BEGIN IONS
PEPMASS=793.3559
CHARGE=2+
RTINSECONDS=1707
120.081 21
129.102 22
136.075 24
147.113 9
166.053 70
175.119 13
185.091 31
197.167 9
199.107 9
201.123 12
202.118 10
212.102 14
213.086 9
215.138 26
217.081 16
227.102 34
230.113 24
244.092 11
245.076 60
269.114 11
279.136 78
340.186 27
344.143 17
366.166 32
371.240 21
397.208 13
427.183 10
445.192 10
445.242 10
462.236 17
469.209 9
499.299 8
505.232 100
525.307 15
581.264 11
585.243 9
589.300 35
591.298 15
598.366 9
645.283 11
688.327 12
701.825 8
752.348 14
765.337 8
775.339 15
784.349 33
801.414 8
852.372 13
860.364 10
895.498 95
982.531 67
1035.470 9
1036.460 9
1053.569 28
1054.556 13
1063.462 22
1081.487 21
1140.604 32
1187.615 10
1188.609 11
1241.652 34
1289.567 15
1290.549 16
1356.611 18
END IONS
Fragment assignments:
y_1 +M[Oxidation]	166.05
y_2 +I	279.14
y_4 +PE	505.23
b_2 +QT	230.11
b_10	1081.49
y_2-CH4SO	215.14
b_2-H2O	212.10
b_2-NH3	213.09
b_7-NH3++	366.17
b_8-NH3	860.36
b_10-H2O	1063.46
b_12-H2O	1289.57
b_12-NH3	1290.55
b_12-H2O++	645.28
b_13-H2O++	701.83
a_2	202.12
precursor-H2O++	784.35
PEI internal	340.19
KEGF internal	462.24
immonium F	120.08
ID: QTSSSEKEGFPEIM[Oxidation]
Confidence: 65%
Other candidates: none in contention
Neutral mass: 1584.697 Da

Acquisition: Enzymatic digestion was performed using trypsin. Precursor fragmentation: HCD.